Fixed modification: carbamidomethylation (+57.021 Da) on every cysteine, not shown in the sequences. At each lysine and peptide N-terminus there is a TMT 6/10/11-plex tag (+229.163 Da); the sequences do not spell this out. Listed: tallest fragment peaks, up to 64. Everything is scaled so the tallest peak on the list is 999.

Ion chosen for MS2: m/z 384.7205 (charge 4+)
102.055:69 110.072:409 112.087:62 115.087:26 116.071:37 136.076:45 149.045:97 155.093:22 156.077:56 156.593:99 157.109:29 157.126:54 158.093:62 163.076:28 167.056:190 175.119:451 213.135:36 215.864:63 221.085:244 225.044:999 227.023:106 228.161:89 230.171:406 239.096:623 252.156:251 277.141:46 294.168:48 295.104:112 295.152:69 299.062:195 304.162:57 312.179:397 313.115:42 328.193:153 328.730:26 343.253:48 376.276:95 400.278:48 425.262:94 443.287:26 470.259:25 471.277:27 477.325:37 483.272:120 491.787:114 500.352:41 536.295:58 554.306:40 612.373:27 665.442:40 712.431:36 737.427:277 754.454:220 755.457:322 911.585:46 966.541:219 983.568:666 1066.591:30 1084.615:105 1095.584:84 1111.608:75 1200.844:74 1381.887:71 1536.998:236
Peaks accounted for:
y1	175.119
y2	312.179
y2++	156.593
y3	425.262
y3++	213.135
y4	554.306
b4	754.454
b4+++	252.156
b6++	491.787
b6+++	328.193
b7	1111.608
y1-H2O	157.109
y1-NH3	158.093
y2-H2O	294.168
y2-NH3	295.152
y4-H2O	536.295
b4-NH3	737.427
b6-NH3++	483.272
imm. E	102.055
imm. H	110.072
imm. R-NH3	112.087
tag ion	230.171
Suggested sequence: RRPDLDEIHR
Match confidence: 99%
Mods: only the fixed ones; Chemical formula: C62[13C]4H111N22[15N]O19; Precursor mass error: -0.1 ppm; Intensity explained: 39%; Bond coverage: 5 of 9; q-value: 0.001; Organism: Homo sapiens; Precursor neutral mass: 1534.853 Da; Order taken from the database: R1-D4, L5-D6

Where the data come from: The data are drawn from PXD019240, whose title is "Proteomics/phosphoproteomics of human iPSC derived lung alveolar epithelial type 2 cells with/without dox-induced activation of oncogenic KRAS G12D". The sample analysed here came from Homo sapiens. Proteolytic enzyme: trypsin. Instrument = Q Exactive HF-X. Fragments with a clear isotope pattern were recalculated as singly charged ions.